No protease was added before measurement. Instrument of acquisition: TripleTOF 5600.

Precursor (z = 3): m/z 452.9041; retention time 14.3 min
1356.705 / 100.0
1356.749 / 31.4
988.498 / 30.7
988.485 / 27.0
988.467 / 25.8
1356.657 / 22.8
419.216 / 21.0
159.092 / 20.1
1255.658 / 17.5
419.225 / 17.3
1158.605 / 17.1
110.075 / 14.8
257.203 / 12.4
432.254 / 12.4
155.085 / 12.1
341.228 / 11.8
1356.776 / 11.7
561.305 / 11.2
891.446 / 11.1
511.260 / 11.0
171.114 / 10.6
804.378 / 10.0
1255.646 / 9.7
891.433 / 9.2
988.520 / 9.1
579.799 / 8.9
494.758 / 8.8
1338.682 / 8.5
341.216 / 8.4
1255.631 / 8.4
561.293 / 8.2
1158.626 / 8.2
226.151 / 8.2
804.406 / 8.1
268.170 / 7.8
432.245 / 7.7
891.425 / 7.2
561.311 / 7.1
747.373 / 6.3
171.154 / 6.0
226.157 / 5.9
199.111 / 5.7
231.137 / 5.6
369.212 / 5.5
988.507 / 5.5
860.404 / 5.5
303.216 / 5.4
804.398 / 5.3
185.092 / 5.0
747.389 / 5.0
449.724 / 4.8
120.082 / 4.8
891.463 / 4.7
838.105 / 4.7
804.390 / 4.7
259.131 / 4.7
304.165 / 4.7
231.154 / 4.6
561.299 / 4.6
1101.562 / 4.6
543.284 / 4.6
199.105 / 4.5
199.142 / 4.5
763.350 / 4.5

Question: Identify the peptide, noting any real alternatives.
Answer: TPGLPSGWEERK
Match probability: 0.99
Not ruled out: none

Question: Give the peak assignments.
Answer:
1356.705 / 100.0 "parent"
1356.749 / 31.4 "none"
988.498 / 30.7 "none"
988.485 / 27.0 "y8"
988.467 / 25.8 "none"
1356.657 / 22.8 "none"
419.216 / 21.0 "y11+++"
159.092 / 20.1 "W immonium"
1255.658 / 17.5 "none"
419.225 / 17.3 "none"
1158.605 / 17.1 "y10"
110.075 / 14.8 "none"
257.203 / 12.4 "none"
432.254 / 12.4 "y3"
155.085 / 12.1 "none"
341.228 / 11.8 "none"
1356.776 / 11.7 "none"
561.305 / 11.2 "none"
891.446 / 11.1 "none"
511.260 / 11.0 "none"
171.114 / 10.6 "a2"
804.378 / 10.0 "none"
1255.646 / 9.7 "y11"
891.433 / 9.2 "y7"
988.520 / 9.1 "none"
579.799 / 8.9 "y10++"
494.758 / 8.8 "y8++"
1338.682 / 8.5 "none"
341.216 / 8.4 "a4"
1255.631 / 8.4 "none"
561.293 / 8.2 "none"
1158.626 / 8.2 "none"
226.151 / 8.2 "none"
804.406 / 8.1 "none"
268.170 / 7.8 "internal PGL"
432.245 / 7.7 "none"
891.425 / 7.2 "none"
561.311 / 7.1 "none"
747.373 / 6.3 "y5"
171.154 / 6.0 "none"
226.157 / 5.9 "none"
199.111 / 5.7 "none"
231.137 / 5.6 "none"
369.212 / 5.5 "b4"
988.507 / 5.5 "none"
860.404 / 5.5 "none"
303.216 / 5.4 "y2"
804.398 / 5.3 "y6"
185.092 / 5.0 "none"
747.389 / 5.0 "none"
449.724 / 4.8 "none"
120.082 / 4.8 "none"
891.463 / 4.7 "none"
838.105 / 4.7 "none"
804.390 / 4.7 "none"
259.131 / 4.7 "none"
304.165 / 4.7 "none"
231.154 / 4.6 "none"
561.299 / 4.6 "y4"
1101.562 / 4.6 "y9"
543.284 / 4.6 "y4-H2O"
199.105 / 4.5 "b2"
199.142 / 4.5 "none"
763.350 / 4.5 "none"